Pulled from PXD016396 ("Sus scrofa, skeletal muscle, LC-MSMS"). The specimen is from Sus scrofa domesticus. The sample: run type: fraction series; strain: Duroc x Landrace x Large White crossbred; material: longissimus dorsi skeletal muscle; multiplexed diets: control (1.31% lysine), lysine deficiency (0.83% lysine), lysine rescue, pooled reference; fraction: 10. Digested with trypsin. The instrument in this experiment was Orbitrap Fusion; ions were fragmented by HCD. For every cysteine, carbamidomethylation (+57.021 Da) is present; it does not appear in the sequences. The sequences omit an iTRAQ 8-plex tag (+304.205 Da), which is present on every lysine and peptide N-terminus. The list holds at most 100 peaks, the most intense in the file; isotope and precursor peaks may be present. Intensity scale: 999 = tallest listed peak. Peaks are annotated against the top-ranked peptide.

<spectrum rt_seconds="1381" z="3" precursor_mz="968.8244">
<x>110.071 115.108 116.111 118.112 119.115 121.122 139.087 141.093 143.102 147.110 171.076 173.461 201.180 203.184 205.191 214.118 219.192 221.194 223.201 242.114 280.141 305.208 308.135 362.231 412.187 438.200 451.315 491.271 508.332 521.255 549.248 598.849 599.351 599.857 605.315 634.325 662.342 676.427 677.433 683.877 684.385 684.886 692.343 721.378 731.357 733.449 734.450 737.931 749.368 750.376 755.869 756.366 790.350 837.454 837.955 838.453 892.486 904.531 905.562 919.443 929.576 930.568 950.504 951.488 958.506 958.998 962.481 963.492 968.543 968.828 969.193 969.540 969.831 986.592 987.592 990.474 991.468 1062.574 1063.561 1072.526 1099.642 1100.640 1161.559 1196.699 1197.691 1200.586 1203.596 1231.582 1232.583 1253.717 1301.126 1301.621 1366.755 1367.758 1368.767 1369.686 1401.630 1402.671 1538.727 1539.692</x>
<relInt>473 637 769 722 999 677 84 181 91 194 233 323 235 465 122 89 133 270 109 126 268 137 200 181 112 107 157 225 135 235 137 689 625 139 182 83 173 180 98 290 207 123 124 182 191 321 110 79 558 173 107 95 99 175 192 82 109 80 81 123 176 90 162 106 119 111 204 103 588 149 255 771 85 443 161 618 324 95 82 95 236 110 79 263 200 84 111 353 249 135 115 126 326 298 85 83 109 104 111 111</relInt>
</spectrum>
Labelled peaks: 451.32 y1 +K, 508.33 y2 +G, 676.43 y4 +PA, 733.45 y5 +G, 929.58 y7 +PV, 986.59 y8 +G, 1099.64 y9 +P(ox), 1196.70 y10 +P, 598.85 y10^2, 1253.72 y11 +G, 1366.76 y12 +P(ox), 683.88 y12^2, 837.45 y15^2 +P(ox)GH, 362.23 b1 +G, 491.27 b2 +E, 605.32 b3 +N, 662.34 b4 +G, 749.37 b5 +S, 919.44 b7 +P(ox)G, 990.47 b8 +A, 1231.58 b11 +P(ox)GA, 1401.63 b13 +P(ox)G, 1538.73 b14 +H, 731.36 b5-18, 721.38 a5, 962.48 a8, 968.83 precursor^3, 171.08 internal P(ox)G, 242.11 internal P(ox)GA, 308.14 internal P(ox)GH, 438.20 internal P(ox)GPP(ox)G, 110.07 imm. H, 115.11 reporter ion, 116.11 reporter ion, 118.11 reporter ion, 119.12 reporter ion, 121.12 reporter ion, 599.35 y10^2+i, 599.86 y10^2+2i, 677.43 y4+i, 684.39 y12^2+i, 684.89 y12^2+2i, 734.45 y5+i, 750.38 b5+i, 837.96 y15^2+i, 838.45 y15^2+2i, 963.49 a8+i, 987.59 y8+i, 1100.64 y9+i, 1232.58 b11+i, 1367.76 y12+i, 1368.77 y12+2i
Best candidate: GENGSP(ox)GAP(ox)GAP(ox)GHP(ox)GPP(ox)GPVGPAGK
ID confidence: 70%
Also possible: none found